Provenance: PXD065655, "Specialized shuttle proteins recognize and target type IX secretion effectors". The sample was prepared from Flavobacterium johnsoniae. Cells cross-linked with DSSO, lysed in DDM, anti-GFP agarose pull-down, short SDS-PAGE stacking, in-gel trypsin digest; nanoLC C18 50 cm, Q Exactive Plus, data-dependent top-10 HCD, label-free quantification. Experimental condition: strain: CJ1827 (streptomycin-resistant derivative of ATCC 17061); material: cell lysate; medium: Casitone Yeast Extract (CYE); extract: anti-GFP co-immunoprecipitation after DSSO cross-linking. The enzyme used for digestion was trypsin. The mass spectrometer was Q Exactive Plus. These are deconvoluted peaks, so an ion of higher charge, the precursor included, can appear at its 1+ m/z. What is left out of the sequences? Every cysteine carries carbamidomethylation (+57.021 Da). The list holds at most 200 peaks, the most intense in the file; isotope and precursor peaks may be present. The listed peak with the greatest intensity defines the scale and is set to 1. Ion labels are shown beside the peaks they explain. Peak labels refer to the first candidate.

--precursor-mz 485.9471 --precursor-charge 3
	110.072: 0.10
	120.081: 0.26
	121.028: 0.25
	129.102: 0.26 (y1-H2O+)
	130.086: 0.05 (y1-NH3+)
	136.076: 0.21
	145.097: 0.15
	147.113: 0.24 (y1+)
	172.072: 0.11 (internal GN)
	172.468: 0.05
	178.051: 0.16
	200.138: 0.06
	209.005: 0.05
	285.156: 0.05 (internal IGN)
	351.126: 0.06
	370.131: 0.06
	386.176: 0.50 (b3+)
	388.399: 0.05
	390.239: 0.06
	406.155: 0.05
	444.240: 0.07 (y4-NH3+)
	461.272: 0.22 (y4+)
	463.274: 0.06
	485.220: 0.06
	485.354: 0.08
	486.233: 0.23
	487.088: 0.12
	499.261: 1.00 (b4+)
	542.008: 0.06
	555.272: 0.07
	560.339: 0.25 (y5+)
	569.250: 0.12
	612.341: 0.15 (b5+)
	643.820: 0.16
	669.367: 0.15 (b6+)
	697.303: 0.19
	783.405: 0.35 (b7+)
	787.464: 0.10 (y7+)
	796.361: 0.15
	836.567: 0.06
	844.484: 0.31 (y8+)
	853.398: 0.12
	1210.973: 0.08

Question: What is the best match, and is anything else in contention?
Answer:
#1 RNDLIGNLVNTVK (0.99)

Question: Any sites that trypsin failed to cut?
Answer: The peptide has 1, after R1.

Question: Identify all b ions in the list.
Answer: b3, b4, b5, b6 and b7.